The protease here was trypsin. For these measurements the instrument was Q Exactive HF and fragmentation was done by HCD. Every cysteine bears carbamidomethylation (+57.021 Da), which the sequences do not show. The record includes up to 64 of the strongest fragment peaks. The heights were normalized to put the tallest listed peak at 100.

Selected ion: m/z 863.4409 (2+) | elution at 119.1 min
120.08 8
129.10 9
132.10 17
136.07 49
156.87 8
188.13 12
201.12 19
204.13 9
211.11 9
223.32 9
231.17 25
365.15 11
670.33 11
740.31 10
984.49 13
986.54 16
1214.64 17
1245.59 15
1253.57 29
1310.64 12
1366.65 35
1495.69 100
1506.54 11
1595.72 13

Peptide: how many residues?
The peptide has 14 residues.

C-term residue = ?
It is leucine or isoleucine (L/I).

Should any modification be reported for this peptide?
The answer is no.

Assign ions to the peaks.
132.10  y1 +I
231.17  y2 +V
986.54  y8
1214.64  y10 +DI
365.15  b3 +YSN
740.31  b6 +FDI
1253.57  b10
1366.65  b11 +L
1495.69  b12 +E
120.08  F immonium
136.07  Y immonium

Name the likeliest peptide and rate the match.
1) YSNFDILRDELEVI (0.99)